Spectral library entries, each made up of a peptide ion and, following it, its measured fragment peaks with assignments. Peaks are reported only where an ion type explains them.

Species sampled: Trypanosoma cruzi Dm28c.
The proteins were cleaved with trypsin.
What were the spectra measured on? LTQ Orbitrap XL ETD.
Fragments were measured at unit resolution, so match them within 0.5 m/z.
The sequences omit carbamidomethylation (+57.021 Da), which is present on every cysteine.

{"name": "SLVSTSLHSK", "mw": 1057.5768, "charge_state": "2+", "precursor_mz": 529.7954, "peaks": [[173.04, 348, "a2"], [201.01, 260, "b2"], [234.13, 73, "y2"], [300.15, 119, "b3"], [327.83, 94, "y6-H2O 2+"], [371.17, 125, "y3"], [429.81, 608, "y8 2+"], [467.28, 70, "y4-NH3"], [470.24, 72, "b5-H2O"], [484.24, 201, "y4"], [571.29, 210, "y5"], [672.33, 264, "y6"], [673.39, 94, "y6 isotope"], [741.32, 122, "y7-H2O"], [759.32, 1000, "y7"], [760.32, 319, "y7 isotope"], [825.37, 86, "b8"], [840.39, 98, "y8-H2O"], [858.41, 576, "y8"], [859.39, 253, "y8 isotope"]]}
Posterior probability: 99%

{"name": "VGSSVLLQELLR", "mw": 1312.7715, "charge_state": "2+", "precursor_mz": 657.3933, "peaks": [[288.18, 102, "y2"], [313.15, 51, "b4-H2O"], [401.25, 118, "y3"], [412.20, 101, "b5-H2O"], [430.23, 76, "b5"], [525.28, 139, "b6-H2O"], [526.38, 48, "b6-H2O isotope"], [530.29, 327, "y4"], [531.28, 56, "y4 isotope"], [543.21, 103, "b6"], [570.43, 86, "y10-H2O 2+"], [766.51, 50, "b8-H2O"], [771.44, 722, "y6"], [772.40, 257, "y6 isotope"], [867.52, 56, "y7-NH3"], [884.52, 1000, "y7"], [885.52, 361, "y7 isotope"], [983.58, 107, "y8"], [984.55, 46, "y8 isotope"], [1026.59, 53, "b10"], [1070.64, 54, "y9"], [1121.59, 47, "b11-H2O"]]}
Posterior probability: 99%